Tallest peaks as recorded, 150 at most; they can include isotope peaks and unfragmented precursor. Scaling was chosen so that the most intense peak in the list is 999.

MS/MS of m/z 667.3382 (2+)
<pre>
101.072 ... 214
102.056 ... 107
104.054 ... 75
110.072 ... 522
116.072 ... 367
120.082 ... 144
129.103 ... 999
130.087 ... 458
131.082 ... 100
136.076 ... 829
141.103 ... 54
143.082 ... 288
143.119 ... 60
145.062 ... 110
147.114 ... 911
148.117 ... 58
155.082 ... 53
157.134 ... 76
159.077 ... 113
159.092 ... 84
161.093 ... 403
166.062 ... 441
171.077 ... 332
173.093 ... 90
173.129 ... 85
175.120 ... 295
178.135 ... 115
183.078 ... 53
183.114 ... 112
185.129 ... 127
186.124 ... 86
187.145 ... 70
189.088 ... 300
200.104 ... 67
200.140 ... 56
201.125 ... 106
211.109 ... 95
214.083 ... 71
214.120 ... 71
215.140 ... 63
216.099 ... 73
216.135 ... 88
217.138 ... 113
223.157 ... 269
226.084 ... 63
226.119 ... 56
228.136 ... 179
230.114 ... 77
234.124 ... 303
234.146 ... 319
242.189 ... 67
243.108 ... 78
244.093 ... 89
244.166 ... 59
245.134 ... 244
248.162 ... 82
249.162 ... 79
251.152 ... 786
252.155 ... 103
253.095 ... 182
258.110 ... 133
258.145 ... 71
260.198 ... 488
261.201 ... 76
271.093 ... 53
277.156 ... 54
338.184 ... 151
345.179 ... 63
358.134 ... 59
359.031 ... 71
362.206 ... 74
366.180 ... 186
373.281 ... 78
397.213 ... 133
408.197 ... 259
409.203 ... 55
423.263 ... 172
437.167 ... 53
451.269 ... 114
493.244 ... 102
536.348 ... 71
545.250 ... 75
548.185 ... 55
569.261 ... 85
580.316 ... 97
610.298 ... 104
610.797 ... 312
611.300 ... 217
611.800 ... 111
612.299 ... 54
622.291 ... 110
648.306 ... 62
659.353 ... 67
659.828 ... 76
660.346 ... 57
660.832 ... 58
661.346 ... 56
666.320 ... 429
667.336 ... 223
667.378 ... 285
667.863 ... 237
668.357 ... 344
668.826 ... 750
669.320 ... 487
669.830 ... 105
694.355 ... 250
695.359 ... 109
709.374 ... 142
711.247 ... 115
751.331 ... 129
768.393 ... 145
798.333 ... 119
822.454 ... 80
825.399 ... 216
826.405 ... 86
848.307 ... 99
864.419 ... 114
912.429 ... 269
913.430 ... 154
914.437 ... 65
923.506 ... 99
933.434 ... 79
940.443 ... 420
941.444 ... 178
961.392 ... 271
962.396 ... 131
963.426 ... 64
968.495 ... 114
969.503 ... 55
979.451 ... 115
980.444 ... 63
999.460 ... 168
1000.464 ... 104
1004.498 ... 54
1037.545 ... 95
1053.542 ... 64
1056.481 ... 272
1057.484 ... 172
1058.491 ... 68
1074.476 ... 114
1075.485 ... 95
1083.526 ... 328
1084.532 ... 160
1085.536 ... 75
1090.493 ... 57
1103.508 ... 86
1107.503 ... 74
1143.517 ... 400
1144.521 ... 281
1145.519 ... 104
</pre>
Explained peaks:
147.11  y(1) +K
260.20  y(2) +I
373.28  y(3) +I
536.35  y(4) +Y
968.50  y(8)
1083.53  y(9) +D
610.80  y(10) 2+ +H
251.15  b(2) +LH
366.18  b(3) +D
798.33  b(7)
961.39  b(8) +Y
1074.48  b(9) +I
129.10  y(1)-H2O
130.09  y(1)-NH3
242.19  y(2)-H2O
1056.48  b(9)-H2O
223.16  a(2)
338.18  a(3)
667.34  precursor 2+
102.06  imm. E
110.07  imm. H
136.08  imm. Y
148.12  y(1) isotope
252.16  b(2) isotope
261.20  y(2) isotope
611.30  y(10) 2+ isotope
611.80  y(10) 2+ 2nd isotope
612.30  y(10) 2+ 3rd isotope
962.40  b(8) isotope
969.50  y(8) isotope
1057.48  b(9)-H2O isotope
1058.49  b(9)-H2O 2nd isotope
1075.49  b(9) isotope
1084.53  y(9) isotope
1085.54  y(9) 2nd isotope
What it could be:
- LHDTSDEYIIK	0.99
Precursor error: +4.3 ppm; Backbone bonds with an ion: 7 of 10
Further peaks fit a co-eluting peptide: LNQDLEEMQSK, charge 2, m/z 667.82; its peaks: b(2) 228.14, y(2) 234.15, y(3) 362.21, y(4) 493.24, y(5) 622.29, y(6) 751.33, y(7) 864.42, y(8) 979.45, y(9) 1107.50

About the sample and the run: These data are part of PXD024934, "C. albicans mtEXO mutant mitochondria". Species: Candida albicans. Sample conditions: material: isolated mitochondria; extract: FASP trypsin digest. Digested with trypsin. Acquisition details: instrument LTQ Orbitrap Elite, fragmentation HCD.